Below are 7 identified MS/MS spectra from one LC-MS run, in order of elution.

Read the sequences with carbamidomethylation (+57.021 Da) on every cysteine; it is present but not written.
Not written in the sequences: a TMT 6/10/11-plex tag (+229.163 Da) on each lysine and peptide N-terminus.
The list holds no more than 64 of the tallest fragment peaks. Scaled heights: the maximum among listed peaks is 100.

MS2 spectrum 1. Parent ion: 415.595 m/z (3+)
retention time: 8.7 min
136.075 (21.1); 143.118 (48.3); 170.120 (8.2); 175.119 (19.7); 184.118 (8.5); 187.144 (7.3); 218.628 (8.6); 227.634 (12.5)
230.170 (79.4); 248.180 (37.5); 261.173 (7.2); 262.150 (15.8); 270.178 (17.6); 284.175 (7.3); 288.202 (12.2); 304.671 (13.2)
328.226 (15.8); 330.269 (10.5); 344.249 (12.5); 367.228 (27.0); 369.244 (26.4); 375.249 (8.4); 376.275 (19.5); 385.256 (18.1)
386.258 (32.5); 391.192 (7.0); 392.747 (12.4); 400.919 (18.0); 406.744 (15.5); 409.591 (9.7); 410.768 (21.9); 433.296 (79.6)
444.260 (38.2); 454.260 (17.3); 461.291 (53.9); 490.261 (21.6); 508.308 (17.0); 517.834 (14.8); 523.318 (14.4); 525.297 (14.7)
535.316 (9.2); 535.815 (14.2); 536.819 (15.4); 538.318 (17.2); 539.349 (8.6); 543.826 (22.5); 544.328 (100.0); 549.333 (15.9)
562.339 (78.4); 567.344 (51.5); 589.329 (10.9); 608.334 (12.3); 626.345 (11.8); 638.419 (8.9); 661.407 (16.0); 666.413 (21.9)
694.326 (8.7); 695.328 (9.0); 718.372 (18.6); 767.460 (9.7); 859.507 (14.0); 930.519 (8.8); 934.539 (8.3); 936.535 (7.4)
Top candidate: RPTVEGK 99%
Organism: Chaetomium thermophilum
Assigned peaks: 230.170: tag ion | 284.175: b3-17^2 | 376.275: y1 | 406.744: b5^2 | 409.591: parent-18^3 | 433.296: y2 | 544.328: y3-18 | 562.339: y3 | 567.344: b3-17 | 661.407: y4 | 666.413: b4-17 | 859.507: y6

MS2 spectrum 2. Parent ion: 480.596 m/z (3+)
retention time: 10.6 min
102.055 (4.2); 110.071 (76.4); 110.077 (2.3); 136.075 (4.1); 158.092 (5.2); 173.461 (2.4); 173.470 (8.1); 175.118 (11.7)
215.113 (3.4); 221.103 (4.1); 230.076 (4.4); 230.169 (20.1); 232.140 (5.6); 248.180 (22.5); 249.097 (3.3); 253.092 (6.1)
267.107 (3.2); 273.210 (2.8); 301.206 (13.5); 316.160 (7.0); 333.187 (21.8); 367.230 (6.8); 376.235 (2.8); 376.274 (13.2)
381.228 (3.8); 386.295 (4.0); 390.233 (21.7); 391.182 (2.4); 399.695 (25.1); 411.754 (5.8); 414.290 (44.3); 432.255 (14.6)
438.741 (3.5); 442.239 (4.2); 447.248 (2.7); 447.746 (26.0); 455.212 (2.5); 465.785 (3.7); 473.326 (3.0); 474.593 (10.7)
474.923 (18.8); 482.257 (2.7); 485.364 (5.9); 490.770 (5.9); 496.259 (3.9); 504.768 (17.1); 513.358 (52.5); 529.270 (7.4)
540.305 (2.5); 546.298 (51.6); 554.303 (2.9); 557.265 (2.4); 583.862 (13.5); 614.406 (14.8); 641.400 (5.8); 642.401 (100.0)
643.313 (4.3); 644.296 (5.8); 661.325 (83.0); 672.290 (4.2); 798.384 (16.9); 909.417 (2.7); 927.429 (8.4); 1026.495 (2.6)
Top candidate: ALVEHDNVTGR 99%
Organism: Chaetomium thermophilum
Assigned peaks: 102.055: immonium E | 110.071: immonium H | 158.092: y1-17 | 175.118: y1 | 215.113: y2-17 | 230.076: internal DN | 230.169: tag ion | 232.140: y2 | 249.097: internal EH-18 | 253.092: internal HD | 267.107: internal EH | 273.210: a1 | 301.206: b1 | 316.160: y3-17 | 333.187: y3 | 381.228: b5-18^2 | 386.295: a2 | 390.233: b5^2 | 391.182: y7-17^2 | 399.695: y7^2 | 414.290: b2 | 432.255: y4 | 438.741: b6-18^2 | 447.746: b6^2 | 455.212: y8-18^2 | 474.593: parent-18^3 | 474.923: parent-17^3 | 485.364: a3 | 496.259: b7-17^2 | 504.768: b7^2 | 513.358: b3 | 529.270: y5-17 | 546.298: y5 | 554.303: b8^2 | 614.406: a4 | 642.401: b4 | 643.313: y6-18 | 644.296: y6-17 | 661.325: y6 | 798.384: y7 | 909.417: y8-18 | 927.429: y8 | 1026.495: y9

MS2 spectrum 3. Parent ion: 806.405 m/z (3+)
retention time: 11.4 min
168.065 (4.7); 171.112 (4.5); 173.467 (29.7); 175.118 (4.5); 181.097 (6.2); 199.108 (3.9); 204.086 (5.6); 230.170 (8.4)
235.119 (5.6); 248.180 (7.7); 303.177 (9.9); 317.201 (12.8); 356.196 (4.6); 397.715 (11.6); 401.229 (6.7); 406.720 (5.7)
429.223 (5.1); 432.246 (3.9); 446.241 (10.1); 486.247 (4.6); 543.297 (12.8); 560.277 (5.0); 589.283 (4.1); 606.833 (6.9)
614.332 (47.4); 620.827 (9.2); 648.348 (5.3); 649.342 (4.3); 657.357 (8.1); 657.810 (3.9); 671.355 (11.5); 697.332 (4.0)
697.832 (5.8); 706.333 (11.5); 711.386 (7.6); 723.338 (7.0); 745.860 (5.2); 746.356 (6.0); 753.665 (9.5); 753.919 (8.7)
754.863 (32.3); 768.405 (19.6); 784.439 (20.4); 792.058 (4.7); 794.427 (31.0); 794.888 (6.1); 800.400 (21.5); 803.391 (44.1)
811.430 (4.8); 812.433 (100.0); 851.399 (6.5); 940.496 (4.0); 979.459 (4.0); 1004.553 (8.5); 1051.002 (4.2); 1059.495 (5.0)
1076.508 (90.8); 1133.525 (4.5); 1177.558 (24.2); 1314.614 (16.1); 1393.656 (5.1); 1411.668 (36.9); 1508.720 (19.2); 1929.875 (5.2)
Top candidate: SPEAPTPPPHTPQQYGAEQR 99%
Organism: Chaetomium thermophilum
Assigned peaks: 171.112: internal PT-28 | 175.118: y1 | 181.097: internal PT-18 | 199.108: internal PT | 230.170: tag ion | 235.119: internal PH | 303.177: y2 | 317.201: b1 | 429.223: internal PPPH | 543.297: b3 | 560.277: y5 | 589.283: y10^2 | 614.332: b4 | 620.827: b10^2 | 657.810: y11^2 | 671.355: b11^2 | 697.332: y12-18^2 | 697.832: y12-18^2 M+1 | 706.333: y12^2 | 711.386: b5 | 723.338: y6 | 745.860: y13-18^2 | 746.356: y13-17^2 | 754.863: y13^2 | 784.439: a6 | 794.427: b6-18 | 800.400: parent-18^3 | 803.391: y14^2 | 812.433: b6 | 851.399: y7 | 979.459: y8 | 1051.002: y19^2 | 1076.508: y9 | 1177.558: y10 | 1314.614: y11 | 1393.656: y12-18 | 1411.668: y12 | 1508.720: y13

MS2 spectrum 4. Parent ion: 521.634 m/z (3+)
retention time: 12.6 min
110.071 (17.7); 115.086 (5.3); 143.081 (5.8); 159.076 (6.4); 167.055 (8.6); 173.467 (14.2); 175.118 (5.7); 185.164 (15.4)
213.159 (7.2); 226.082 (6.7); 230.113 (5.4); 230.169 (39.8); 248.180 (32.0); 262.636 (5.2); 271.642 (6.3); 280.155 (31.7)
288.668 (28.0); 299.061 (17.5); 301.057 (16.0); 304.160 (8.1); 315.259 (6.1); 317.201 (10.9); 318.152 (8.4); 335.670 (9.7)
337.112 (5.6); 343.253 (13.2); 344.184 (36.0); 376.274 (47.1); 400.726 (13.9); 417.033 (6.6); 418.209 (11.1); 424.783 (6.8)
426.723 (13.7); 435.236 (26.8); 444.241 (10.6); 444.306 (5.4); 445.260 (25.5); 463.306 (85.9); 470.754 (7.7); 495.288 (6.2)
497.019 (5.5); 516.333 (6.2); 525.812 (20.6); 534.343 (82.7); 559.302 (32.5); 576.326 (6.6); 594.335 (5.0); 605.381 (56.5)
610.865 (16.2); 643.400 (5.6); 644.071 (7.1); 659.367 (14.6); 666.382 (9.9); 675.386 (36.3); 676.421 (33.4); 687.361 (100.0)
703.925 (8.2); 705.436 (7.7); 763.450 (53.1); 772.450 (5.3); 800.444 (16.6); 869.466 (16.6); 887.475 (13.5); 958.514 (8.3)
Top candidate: SQNQLSAAASK 99%
Organism: Chaetomium thermophilum
Assigned peaks: 115.086: internal AA-28 | 143.081: internal AA | 159.076: internal SA | 230.113: internal SAA | 230.169: tag ion | 317.201: b1 | 376.274: y1 | 445.260: b2 | 463.306: y2 | 516.333: y3-18 | 534.343: y3 | 559.302: b3 | 605.381: y4 | 659.367: a4 | 676.421: y5 | 687.361: b4 | 763.450: y6 | 772.450: a5 | 800.444: b5 | 869.466: b6-18 | 887.475: b6 | 958.514: b7

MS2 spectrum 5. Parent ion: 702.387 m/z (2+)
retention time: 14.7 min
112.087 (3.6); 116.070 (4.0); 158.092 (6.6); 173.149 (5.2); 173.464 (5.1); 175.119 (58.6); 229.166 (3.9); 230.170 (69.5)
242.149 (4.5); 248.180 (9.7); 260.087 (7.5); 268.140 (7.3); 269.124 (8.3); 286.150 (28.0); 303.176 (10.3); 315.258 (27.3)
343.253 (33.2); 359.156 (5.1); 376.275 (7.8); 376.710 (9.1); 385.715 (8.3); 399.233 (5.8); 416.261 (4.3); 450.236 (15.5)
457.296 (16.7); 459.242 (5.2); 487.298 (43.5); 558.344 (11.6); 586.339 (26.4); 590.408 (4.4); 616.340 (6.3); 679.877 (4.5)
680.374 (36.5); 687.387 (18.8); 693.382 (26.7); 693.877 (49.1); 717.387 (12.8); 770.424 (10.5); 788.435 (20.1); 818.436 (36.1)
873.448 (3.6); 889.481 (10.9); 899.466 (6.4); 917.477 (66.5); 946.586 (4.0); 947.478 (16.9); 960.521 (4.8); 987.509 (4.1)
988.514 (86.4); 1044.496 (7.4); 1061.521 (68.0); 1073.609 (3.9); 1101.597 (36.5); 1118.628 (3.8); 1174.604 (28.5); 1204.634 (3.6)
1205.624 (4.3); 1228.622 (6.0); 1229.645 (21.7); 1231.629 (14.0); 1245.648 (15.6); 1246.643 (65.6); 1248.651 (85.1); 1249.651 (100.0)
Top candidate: LNETTEAIQR 99%
Organism: Chaetomium thermophilum
Assigned peaks: 112.087: immonium R-17 | 158.092: y1-17 | 175.119: y1 | 230.170: tag ion | 242.149: internal IQ | 286.150: y2-17 | 303.176: y2 | 315.258: a1 | 343.253: b1 | 399.233: y3-17 | 416.261: y3 | 457.296: b2 | 487.298: y4 | 558.344: a3 | 586.339: b3 | 616.340: y5 | 687.387: b4 | 693.382: parent-18^2 | 693.877: parent-17^2 | 717.387: y6 | 770.424: b5-18 | 788.435: b5 | 818.436: y7 | 889.481: a6 | 899.466: b6-18 | 917.477: b6 | 947.478: y8 | 960.521: a7 | 988.514: b7 | 1044.496: y9-17 | 1061.521: y9 | 1073.609: a8 | 1101.597: b8 | 1229.645: b9

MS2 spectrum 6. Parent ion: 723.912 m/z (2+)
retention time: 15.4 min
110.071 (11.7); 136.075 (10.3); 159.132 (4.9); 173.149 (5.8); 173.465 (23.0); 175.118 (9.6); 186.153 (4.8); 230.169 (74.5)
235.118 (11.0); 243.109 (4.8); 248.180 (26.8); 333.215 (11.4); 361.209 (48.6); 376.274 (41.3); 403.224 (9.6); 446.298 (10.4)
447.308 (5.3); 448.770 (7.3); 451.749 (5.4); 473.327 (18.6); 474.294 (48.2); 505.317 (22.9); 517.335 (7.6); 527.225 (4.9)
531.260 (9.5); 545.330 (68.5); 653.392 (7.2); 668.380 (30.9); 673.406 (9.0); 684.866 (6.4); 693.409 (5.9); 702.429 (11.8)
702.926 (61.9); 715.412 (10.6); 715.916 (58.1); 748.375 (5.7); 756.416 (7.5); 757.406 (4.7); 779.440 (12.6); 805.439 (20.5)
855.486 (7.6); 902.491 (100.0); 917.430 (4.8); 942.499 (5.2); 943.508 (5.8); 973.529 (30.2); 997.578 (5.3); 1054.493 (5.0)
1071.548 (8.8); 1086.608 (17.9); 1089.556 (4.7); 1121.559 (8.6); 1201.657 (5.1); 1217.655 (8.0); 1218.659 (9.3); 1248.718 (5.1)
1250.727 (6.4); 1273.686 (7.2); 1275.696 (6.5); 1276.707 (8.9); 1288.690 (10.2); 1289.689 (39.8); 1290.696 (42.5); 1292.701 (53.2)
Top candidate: MIAPHYEK 99%
Organism: Chaetomium thermophilum
Assigned peaks: 110.071: immonium H | 136.075: immonium Y | 230.169: tag ion | 235.118: internal PH | 333.215: a1 | 361.209: b1 | 376.274: y1 | 403.224: y4^2 | 446.298: a2 | 451.749: y5^2 | 474.294: b2 | 505.317: y2 | 517.335: a3 | 527.225: internal PHYE | 545.330: b3 | 668.380: y3 | 779.440: b5 | 805.439: y4 | 902.491: y5 | 942.499: b6 | 943.508: b6 M+1 | 973.529: y6 | 1071.548: b7 | 1086.608: y7

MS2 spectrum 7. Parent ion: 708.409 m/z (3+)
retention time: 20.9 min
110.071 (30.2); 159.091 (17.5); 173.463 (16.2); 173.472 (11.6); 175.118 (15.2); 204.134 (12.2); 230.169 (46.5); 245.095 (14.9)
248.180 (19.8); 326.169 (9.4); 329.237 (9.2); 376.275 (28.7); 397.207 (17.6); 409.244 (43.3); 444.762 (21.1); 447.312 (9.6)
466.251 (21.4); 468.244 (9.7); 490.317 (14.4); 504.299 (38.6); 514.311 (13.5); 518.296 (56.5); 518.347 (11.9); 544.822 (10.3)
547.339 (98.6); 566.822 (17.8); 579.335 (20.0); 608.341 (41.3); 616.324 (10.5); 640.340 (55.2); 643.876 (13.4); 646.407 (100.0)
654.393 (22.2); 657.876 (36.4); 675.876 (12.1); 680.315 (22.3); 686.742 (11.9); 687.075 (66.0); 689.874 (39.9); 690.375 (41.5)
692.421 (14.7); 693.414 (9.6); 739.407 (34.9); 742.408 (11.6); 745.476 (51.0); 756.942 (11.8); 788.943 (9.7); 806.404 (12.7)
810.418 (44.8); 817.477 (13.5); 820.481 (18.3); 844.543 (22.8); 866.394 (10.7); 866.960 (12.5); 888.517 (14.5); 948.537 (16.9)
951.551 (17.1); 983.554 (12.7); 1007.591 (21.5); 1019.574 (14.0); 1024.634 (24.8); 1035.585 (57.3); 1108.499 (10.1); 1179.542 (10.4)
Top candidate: DKDAFPM[+15.9949]VVVGNK 99%
Organism: Chaetomium thermophilum
Assigned peaks: 230.169: tag ion | 245.095: internal PM[+15.9949] | 376.275: y1 | 409.244: b3^2 | 444.762: b4^2 | 490.317: y2 | 518.296: b5^2 | 544.822: y8^2 | 547.339: y3 | 566.822: b6^2 | 640.340: b7^2 | 646.407: y4 | 687.075: parent-64^3 | 689.874: b8^2 | 690.375: b8^2 M+1 | 739.407: b9^2 | 745.476: y5 | 788.943: b10^2 | 817.477: b3 | 844.543: y6 | 888.517: b4 | 1007.591: a5 | 1024.634: y8-64 | 1035.585: b5

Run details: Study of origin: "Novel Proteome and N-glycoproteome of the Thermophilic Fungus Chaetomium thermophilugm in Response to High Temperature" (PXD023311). The sample analysed here came from Thermochaetoides thermophila. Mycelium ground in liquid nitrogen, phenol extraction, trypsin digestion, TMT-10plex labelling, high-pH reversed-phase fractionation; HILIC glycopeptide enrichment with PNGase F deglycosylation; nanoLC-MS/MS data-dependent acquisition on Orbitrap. The sample: strain: CGMCC 3.17990; material: mycelium; medium: CCM medium; time: 3 days growth; temperature: 30, 50 and 55 °C mixed in one TMT set; fraction: 10. Digested with trypsin. Instrument: Q Exactive Plus, HCD.